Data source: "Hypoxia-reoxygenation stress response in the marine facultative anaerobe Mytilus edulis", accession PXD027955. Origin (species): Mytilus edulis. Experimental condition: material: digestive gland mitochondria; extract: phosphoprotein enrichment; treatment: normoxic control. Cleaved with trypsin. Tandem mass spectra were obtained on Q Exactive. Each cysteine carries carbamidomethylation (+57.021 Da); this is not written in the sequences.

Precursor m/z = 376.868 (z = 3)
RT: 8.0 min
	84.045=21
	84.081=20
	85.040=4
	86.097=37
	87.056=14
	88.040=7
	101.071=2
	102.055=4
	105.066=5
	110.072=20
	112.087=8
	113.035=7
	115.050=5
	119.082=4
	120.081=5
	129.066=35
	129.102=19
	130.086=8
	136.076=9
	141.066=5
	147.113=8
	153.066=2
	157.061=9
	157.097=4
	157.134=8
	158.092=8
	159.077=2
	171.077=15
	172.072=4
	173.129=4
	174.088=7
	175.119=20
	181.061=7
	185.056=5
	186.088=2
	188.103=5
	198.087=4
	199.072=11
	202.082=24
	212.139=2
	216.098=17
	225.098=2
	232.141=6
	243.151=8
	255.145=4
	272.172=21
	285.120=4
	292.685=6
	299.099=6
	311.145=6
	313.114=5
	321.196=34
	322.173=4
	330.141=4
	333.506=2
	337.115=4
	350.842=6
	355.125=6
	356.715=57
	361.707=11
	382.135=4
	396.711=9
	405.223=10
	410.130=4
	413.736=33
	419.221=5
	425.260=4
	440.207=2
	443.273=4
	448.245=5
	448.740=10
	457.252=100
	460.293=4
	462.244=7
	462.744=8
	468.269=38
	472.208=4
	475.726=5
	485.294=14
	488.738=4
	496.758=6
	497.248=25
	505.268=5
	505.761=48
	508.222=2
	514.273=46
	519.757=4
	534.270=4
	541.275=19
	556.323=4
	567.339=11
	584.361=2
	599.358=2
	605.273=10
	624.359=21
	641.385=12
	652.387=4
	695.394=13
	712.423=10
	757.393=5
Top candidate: TNSNAGVGRPR - very high
Modifications: none | Calculated monoisotopic mass: 1127.5796 Da | Matched intensity: 61% | Cleavages seen: 9 of 10 | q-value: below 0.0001 | From protein: Uncharacterized protein (MEDL_6926, A0A8S3Q833) | Protein positions: 6-16 | Stretches of unproven order: G8-R9
Annotation:
m/z 87.056: immonium N
m/z 101.071: internal AG-28
m/z 112.087: immonium R-17
m/z 129.066: internal AG
m/z 129.102: internal GV-28
m/z 157.097: internal GV
m/z 158.092: y1-17
m/z 174.088: internal NS-28
m/z 175.119: y1
m/z 186.088: internal NA
m/z 188.103: a2
m/z 198.087: b2-18
m/z 199.072: b2-17
m/z 202.082: internal NS
m/z 216.098: b2
m/z 243.151: y4^2
m/z 255.145: y2-17
m/z 272.172: y2
m/z 285.120: b3-18
m/z 292.685: y5^2
m/z 321.196: y6^2
m/z 330.141: internal SNAG
m/z 356.715: y7^2
m/z 405.223: y8-17^2
m/z 413.736: y8^2
m/z 448.245: y9-18^2
m/z 448.740: y9-17^2
m/z 457.252: y9^2
m/z 468.269: y4-17
m/z 485.294: y4
m/z 505.268: y10-18^2
m/z 505.761: y10-17^2
m/z 514.273: y10^2
m/z 567.339: y5-17
m/z 584.361: y5
m/z 624.359: y6-17
m/z 641.385: y6
m/z 695.394: y7-17
m/z 712.423: y7